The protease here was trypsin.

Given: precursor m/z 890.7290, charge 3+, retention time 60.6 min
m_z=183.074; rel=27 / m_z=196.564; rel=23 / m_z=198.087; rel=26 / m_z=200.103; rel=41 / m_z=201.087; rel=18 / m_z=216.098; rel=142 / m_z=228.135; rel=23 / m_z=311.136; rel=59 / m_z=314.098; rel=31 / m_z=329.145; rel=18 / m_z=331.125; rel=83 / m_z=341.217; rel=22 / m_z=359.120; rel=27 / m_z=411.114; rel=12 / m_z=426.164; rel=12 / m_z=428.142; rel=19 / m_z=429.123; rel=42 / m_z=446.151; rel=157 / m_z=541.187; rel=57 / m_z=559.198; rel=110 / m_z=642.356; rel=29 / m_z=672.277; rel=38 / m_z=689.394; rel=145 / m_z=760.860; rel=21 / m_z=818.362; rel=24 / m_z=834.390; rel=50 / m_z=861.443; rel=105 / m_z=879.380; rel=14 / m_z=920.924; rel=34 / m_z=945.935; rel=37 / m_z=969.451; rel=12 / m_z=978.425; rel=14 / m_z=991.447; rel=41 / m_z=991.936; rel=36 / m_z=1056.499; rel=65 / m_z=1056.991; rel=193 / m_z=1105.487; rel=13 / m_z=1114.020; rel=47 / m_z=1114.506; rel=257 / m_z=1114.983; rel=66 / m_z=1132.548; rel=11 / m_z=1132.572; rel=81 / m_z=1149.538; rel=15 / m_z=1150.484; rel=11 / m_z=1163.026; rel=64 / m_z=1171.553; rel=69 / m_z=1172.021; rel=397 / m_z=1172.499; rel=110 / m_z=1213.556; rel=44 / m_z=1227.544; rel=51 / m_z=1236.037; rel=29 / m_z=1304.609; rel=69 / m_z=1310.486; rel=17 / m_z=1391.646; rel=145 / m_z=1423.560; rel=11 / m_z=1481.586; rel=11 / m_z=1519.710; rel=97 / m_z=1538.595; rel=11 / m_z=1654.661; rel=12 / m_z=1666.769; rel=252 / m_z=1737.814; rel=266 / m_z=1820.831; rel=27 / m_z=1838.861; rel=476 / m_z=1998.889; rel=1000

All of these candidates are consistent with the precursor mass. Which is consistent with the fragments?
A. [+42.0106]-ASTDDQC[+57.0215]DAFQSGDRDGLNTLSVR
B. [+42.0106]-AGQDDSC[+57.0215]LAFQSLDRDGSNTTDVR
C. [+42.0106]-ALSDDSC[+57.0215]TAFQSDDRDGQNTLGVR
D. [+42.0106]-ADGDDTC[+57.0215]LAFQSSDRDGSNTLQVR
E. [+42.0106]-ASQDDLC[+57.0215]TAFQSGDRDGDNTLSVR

Option E. The matched b and y ions number 2 for A, 0 for B, 0 for C, 0 for D and 17 for E.

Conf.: secure
Fragment ions:
b2-H2O: 183.074
int(SQ-H2O): 198.087
b2: 201.087
int(SQ): 216.098
b3-H2O: 311.136
b3: 329.145
int(SQD): 331.125
int(QDD): 359.120
b4-H2O: 426.164
int(SQDD): 446.151
b5-H2O: 541.187
b5: 559.198
b6: 672.277
y6: 689.394
y8: 861.443
y18-NH3++: 991.447
y19++: 1056.499
y20-NH3++: 1105.487
y10: 1132.572
y12: 1304.609
y13: 1391.646
b13: 1423.560
y14: 1519.710
b14: 1538.595
y15: 1666.769
y16: 1737.814
y17-H2O: 1820.831
y17: 1838.861
y18: 1998.889